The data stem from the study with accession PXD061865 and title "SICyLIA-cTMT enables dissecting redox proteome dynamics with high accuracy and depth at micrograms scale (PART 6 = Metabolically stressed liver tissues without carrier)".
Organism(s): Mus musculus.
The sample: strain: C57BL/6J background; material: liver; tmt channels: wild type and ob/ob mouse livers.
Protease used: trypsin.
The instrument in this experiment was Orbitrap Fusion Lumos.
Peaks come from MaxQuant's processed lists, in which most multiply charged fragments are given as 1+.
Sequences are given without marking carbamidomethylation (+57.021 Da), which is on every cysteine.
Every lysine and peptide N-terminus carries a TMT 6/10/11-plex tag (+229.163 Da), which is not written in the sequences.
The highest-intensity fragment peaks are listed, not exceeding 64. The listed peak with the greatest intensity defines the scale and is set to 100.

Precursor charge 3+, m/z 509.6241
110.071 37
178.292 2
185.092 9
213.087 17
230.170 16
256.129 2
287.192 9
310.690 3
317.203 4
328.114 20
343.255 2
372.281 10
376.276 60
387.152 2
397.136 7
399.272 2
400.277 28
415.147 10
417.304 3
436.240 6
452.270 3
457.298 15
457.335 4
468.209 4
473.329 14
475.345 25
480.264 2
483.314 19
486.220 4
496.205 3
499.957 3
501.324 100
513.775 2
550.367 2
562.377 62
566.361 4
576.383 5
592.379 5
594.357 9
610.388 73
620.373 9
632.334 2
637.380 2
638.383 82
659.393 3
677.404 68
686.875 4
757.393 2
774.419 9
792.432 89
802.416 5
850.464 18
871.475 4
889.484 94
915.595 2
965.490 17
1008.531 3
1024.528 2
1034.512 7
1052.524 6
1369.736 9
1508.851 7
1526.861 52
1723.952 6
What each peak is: 110.07 is imm. H | 185.09 is int. PD-CO | 213.09 is int. PD | 230.17 is cleaved tag | 287.19 is b1 | 310.69 is b4-H2O²⁺ | 328.11 is int. PDD | 372.28 is a2 | 376.28 is y1 | 400.28 is b2 | 415.15 is int. PDDS | 436.24 is y6-H2O²⁺ | 457.34 is y2-H2O | 473.33 is a3 | 475.35 is y2 | 483.31 is b3-H2O | 501.32 is b3 | 513.78 is y7²⁺ | 562.38 is y3 | 610.39 is a4 | 620.37 is b4-H2O | 638.38 is b4 | 659.39 is y4-H2O | 677.40 is y4 | 774.42 is y5-H2O | 792.43 is y5 | 850.46 is b6 | 871.48 is y6-H2O | 889.48 is y6 | 965.49 is b7 | 1008.53 is y7-H2O | 1024.53 is a8 | 1034.51 is b8-H2O | 1052.52 is b8 | 1526.86 is prec
Candidates:
  GLTHPDDSVK: 99%
Mass error: -0.1 ppm; Share of listed intensity explained: 89%; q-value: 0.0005; From protein: 26S proteasome non-ATPase regulatory subunit 5 (Psmd5, Q8BJY1); Protein positions: 91-100; Measured neutral mass: 1525.850 Da